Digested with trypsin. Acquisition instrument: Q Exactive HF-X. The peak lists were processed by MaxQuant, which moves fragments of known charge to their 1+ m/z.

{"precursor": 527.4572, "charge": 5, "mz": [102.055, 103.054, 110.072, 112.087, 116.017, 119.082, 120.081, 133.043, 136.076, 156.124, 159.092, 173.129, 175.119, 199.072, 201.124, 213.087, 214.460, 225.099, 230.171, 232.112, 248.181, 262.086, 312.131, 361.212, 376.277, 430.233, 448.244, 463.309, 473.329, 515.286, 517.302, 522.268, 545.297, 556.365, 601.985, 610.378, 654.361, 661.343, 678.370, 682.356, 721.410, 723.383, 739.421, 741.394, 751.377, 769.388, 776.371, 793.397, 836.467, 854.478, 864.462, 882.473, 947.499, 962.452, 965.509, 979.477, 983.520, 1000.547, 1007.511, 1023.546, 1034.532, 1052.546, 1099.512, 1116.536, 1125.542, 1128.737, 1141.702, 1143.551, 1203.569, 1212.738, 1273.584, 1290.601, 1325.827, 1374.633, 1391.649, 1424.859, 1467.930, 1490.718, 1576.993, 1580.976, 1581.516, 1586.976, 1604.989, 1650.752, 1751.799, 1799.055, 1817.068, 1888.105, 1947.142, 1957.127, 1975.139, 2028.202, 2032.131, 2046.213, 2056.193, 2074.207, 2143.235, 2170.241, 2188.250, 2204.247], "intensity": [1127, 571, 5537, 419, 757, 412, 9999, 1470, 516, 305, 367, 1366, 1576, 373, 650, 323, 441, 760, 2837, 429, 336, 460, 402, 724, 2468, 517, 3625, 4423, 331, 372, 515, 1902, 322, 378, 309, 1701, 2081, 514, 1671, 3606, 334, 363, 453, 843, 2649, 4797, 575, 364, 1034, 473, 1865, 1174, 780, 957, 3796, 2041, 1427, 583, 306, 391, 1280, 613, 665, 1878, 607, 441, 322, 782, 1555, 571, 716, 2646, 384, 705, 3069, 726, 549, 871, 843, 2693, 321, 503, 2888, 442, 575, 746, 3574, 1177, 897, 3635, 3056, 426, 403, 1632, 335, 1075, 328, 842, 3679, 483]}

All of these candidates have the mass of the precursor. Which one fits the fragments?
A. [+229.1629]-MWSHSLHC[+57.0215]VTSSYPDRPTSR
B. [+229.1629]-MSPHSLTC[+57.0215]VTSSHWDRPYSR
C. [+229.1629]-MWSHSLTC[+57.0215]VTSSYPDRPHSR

Result: B, [+229.1629]-MSPHSLTC[+57.0215]VTSSHWDRPYSR. Matched fragment ions of the b and y series: 2 for A, 20 for B and 2 for C.

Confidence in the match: high, 99%
Matched peaks:
H immonium 110.07
R-NH3 immonium 112.09
C(cam) immonium 133.04
Y immonium 136.08
W immonium 159.09
int SL-CO 173.13
y(1) 175.12
int SL 201.12
int HS 225.10
intact tag 230.17
int TC[+57.0215] 262.09
int SSH 312.13
b(1) 361.21
b(2)-H2O 430.23
b(2) 448.24
a(3) 517.30
y(4) 522.27
b(3) 545.30
a(4) 654.36
y(5)-NH3 661.34
y(5) 678.37
b(4) 682.36
a(5) 741.39
b(5)-H2O 751.38
b(5) 769.39
y(6)-NH3 776.37
y(6) 793.40
a(6) 854.48
b(6)-H2O 864.46
b(6) 882.47
y(7)-NH3 962.45
b(7)-H2O 965.51
y(7) 979.48
b(7) 983.52
y(8)-NH3 1099.51
y(8) 1116.54
b(8)-H2O 1125.54
b(8) 1143.55
y(9) 1203.57
y(10)-NH3 1273.58
y(10) 1290.60
y(11)-NH3 1374.63
y(11) 1391.65
y(12) 1490.72
y(13) 1650.75
y(14) 1751.80